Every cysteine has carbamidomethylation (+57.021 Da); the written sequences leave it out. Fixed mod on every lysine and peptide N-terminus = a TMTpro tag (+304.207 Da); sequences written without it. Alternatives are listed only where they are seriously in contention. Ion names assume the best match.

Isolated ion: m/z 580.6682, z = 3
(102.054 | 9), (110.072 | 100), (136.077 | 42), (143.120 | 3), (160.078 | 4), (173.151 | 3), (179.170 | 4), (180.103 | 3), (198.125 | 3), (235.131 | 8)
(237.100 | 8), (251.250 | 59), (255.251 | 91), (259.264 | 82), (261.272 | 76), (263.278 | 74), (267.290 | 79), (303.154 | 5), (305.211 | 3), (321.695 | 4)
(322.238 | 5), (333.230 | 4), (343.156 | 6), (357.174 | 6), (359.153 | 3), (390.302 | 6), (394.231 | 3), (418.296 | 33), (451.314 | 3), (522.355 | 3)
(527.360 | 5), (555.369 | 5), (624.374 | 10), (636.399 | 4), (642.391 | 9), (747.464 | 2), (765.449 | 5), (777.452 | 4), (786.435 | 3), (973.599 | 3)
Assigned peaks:
451.31 → y(1) +K
522.36 → y(2) +A
636.40 → y(4) +GG
765.45 → y(5) +E
418.30 → b(1) +L
642.39 → b(3) +HS
321.70 → b(3)++
624.37 → b(3)-H2O
394.23 → b(4)-H2O++
390.30 → a(1)
527.36 → a(2)
357.17 → int. VAEG
102.05 → Imm-E
110.07 → Imm-H
136.08 → Imm-Y
305.21 → whole tag
Putative IDs:
  LHSYVAEGGAK (98%)
Formula: C66[13C]14H128N16[15N]4O22 | Monoisotopic mass: 1738.9863 Da | Precursor mass error: -2.0 ppm | Matched intensity: 31% | From protein: Aldehyde dehydrogenase family 16 member A1 (Aldh16a1, G3I000) | Taxon: Cricetulus griseus | Measured neutral mass: 1738.983 Da | Order not shown by the fragments: H2-S3, Y4-A6

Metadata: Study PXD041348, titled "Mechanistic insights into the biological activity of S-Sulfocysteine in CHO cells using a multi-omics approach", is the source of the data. Sample source (organism): Cricetulus griseus. Cell pellets lysed in RIPA, reduced/alkylated, on-bead trypsin digestion (KingFisher), TMTpro 16plex labeling, mixed, high-pH reversed-phase fractionation; nanoLC on Aurora C18 column with timsTOF Pro in DDA-PASEF positive mode. Experimental condition: run type: fraction series; strain: CHO-K1 GS; material: cells; extract: tryptic peptides, high pH reversed-phase fraction; fraction: fraction 4. Digestion was done with trypsin. Instrument used: timsTOF Pro.